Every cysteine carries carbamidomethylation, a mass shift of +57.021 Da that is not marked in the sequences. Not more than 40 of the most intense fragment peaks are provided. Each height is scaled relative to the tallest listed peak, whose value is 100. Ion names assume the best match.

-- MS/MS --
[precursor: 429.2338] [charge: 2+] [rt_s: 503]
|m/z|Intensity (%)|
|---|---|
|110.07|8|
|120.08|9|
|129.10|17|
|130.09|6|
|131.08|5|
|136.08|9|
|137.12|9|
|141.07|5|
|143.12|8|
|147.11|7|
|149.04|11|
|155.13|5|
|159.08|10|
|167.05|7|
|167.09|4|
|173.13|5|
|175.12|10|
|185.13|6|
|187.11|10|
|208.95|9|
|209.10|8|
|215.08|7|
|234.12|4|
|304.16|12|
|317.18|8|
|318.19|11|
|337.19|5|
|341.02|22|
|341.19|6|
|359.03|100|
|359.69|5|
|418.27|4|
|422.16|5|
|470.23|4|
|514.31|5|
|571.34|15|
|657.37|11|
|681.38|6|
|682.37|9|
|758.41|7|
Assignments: 571.34 -> y5, 318.19 -> y2, 159.08 -> b2, 137.12 -> y1-H2O, 682.37 -> y6-NH3, 136.08 -> imm(Y), 155.13 -> y1, 131.08 -> a2, 141.07 -> b2-H2O, 514.31 -> y4
Best hit: ASQGPVYK(+8)
ID confidence: 0.99
Next best: none in contention
Modifications: a heavy SILAC label on K8
Elemental formula: C32[13C]6H60N8[15N]2O12
Theoretical neutral mass: 856.4534 Da
Error: -0.4 ppm
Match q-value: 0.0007
From protein: Calcium-regulated heat-stable protein 1 (CARHSP1, Q9Y2V2)
Species: Homo sapiens
Measured neutral mass: 856.453 Da
Residues the ladder does not order: A1-S2, P5-V6

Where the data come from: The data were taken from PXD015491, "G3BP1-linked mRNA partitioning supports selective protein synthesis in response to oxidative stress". Origin (species): Homo sapiens. Sample details: strain: PC-3; material: cells; extract: streptavidin pull-down of APEX-biotinylated proteins; silac mix: light empty-vector APEX control and heavy APEX-G3BP1. Cleavage enzyme: trypsin. Precursors were fragmented using HCD; instrument: Orbitrap Fusion Lumos.